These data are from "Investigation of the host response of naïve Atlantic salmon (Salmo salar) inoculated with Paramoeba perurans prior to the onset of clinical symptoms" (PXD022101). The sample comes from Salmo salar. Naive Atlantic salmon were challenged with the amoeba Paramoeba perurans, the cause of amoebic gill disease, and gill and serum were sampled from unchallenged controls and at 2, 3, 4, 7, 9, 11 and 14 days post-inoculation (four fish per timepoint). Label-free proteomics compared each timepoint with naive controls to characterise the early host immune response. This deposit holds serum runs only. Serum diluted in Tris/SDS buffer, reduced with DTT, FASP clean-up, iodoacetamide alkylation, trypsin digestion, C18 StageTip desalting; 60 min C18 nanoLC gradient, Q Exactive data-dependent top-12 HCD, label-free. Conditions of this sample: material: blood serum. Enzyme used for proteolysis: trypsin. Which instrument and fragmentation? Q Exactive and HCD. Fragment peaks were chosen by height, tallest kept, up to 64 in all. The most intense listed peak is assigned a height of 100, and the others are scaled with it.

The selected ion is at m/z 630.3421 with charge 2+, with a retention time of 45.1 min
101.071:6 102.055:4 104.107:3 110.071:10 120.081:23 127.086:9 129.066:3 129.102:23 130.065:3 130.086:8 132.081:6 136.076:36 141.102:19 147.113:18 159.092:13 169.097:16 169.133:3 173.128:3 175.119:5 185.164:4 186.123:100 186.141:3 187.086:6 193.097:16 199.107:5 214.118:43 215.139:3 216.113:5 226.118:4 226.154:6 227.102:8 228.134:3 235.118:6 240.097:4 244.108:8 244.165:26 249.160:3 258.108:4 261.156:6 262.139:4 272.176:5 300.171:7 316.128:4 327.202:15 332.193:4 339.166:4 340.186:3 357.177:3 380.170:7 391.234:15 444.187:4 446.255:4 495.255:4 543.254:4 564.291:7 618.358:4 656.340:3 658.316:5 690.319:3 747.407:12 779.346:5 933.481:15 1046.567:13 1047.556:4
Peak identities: {"147.113": "y1 +K", "244.165": "y2 +P", "391.234": "y3 +F", "618.358": "y5 +QV", "747.407": "y6 +E", "933.481": "y7 +W", "1046.567": "y8 +L", "214.118": "b2 +NV", "327.202": "b3 +L", "129.102": "y1-H2O", "130.086": "y1-NH3", "226.154": "y2-H2O", "186.123": "a2", "228.134": "internal-QV", "240.097": "internal-EQ-H2O", "258.108": "internal-EQ", "272.176": "internal-LW-CO", "300.171": "internal-LW", "316.128": "internal-WE", "339.166": "internal-EQV-H2O", "357.177": "internal-EQV", "444.187": "internal-WEQ", "543.254": "internal-WEQV", "101.071": "Imm-Q", "102.055": "Imm-E", "120.081": "Imm-F", "159.092": "Imm-W"}
Matches:
- NVLWEQVFPK (firm, 99%)
PTMs: none | Formula: C61H90N14O15 | Calculated monoisotopic mass: 1258.6710 Da | Mass error: -1.1 ppm | Bond coverage: 7 of 9 | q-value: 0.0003 | Source protein: Glycogen debranching enzyme (LOC106599117, A0A1S3QZX8) | Residues: 288-297 | Observed mass: 1258.670 Da | Residues whose order the peaks leave open: N1-V2, Q6-V7